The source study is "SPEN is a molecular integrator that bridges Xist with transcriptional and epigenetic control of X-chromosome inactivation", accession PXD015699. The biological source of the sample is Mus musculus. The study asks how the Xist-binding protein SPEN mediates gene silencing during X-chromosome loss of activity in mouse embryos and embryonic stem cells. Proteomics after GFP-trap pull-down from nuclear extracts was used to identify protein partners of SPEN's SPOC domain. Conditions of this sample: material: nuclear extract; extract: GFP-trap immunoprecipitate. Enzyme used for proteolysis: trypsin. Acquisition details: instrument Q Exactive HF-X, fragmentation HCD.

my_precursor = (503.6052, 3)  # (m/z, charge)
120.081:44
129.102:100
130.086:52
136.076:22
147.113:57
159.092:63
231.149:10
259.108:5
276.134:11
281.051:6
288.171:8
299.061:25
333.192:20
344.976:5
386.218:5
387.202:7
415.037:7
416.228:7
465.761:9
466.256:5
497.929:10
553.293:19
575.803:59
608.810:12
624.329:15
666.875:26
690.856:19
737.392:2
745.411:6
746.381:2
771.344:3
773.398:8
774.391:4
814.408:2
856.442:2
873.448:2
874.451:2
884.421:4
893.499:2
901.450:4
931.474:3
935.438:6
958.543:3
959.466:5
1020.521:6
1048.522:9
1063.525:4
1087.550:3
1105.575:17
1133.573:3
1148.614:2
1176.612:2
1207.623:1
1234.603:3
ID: KFQPDRYQIWK
Certainty: almost certain
Alternative assignments: none in contention
Molecular formula: C72H105N19O17; Theoretical neutral mass: 1507.7936 Da; Error: +0.1 ppm; Share of listed intensity explained: 65%; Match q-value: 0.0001; Protein: Lysine-specific demethylase 4C (Kdm4c, Q8VCD7); Species: Mus musculus; Neutral mass: 1507.794 Da; Order not fixed by the main ion series: F2-Q3, P4-D5, Y7-Q8
Peak identities:
y1	147.113
y2	333.192
y5	737.392
y6	893.499
y8	1105.575
y8²⁺	553.293
y10²⁺	690.856
b8	1063.525
b9	1176.612
y1-H2O	129.102
y1-NH3	130.086
y9-NH3²⁺	608.810
b3-H2O	386.218
b3-NH3	387.202
a9	1148.614
precursor-NH3³⁺	497.929
internal-FQ	276.134
internal-PDRYQI	773.398
imm F	120.081
imm Y	136.076
imm W	159.092